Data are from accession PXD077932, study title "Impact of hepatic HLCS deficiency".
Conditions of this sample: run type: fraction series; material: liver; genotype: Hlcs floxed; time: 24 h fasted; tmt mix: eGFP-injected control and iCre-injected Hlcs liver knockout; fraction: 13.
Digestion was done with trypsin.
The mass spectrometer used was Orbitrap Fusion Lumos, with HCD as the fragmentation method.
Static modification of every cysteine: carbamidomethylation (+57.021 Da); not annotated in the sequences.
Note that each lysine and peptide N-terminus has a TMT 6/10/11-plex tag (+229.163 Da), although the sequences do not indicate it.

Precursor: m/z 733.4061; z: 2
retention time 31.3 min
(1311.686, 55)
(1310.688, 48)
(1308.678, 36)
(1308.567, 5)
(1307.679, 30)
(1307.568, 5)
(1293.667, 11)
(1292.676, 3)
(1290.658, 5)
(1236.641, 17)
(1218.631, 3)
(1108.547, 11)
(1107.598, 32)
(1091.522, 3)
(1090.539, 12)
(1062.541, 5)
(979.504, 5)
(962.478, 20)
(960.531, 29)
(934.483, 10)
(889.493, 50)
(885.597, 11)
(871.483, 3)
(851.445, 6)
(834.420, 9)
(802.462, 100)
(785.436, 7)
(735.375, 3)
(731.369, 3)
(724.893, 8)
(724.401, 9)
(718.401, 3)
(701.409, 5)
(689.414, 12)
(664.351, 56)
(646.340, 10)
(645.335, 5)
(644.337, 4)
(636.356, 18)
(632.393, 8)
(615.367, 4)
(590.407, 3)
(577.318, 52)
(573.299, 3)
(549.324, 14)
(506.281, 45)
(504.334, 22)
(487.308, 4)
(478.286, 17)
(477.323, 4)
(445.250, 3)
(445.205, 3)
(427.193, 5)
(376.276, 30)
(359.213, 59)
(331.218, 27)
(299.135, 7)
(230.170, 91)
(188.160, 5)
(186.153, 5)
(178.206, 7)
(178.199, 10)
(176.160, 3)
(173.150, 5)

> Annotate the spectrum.
* 230.17 = cleaved tag
* 299.14 = internal P[Oxidation]GQ
* 331.22 = a1
* 359.21 = b1
* 376.28 = y1
* 427.19 = internal P[Oxidation]GQQ
* 445.25 = y6++
* 478.29 = a2
* 487.31 = y2-NH3
* 504.33 = y2
* 506.28 = b2
* 549.32 = a3
* 577.32 = b3
* 615.37 = y3-NH3
* 632.39 = y3
* 636.36 = a4
* 646.34 = b4-H2O
* 664.35 = b4
* 689.41 = y4
* 724.40 = parent-H2O++
* 724.89 = parent-NH3++
* 785.44 = y5-NH3
* 802.46 = y5
* 834.42 = b6
* 871.48 = y6-H2O
* 889.49 = y6
* 934.48 = a7
* 960.53 = y7
* 962.48 = b7
* 1062.54 = a8
* 1090.54 = b8
* 1107.60 = y8

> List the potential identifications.
EFASP[Oxidation]GQQK
Confidence in the match: 0.90